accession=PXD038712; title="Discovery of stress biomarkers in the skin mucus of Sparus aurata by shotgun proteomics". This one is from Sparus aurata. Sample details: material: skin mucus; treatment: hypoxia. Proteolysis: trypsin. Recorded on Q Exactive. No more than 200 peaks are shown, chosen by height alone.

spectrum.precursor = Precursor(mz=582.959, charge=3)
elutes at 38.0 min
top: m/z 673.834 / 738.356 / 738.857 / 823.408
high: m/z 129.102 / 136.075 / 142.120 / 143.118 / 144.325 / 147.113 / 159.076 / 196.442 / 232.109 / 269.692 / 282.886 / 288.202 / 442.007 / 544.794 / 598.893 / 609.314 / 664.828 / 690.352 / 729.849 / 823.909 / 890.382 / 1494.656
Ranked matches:
* TGIEEERIENNSLSR [0.99]
Mods: none
Calculated monoisotopic mass: 1745.8544 Da
Bonds covered: 7 of 14
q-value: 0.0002
Protein match: Envoplakin a (evpla, A0A671YGU6)
Position in protein: 1130-1144
Organism: Sparus aurata
Order not fixed by the main ion series: R7-E9, N10-R15
Peak labels: 159.076 (b2), 544.794 (y9^2), 609.314 (y10^2), 664.828 (y11-18^2), 673.834 (y11^2), 690.352 (y6), 729.849 (y12-17^2), 738.356 (y12^2), 738.857 (y12^2 iso1), 823.408 (y14^2), 823.909 (y14^2 iso1)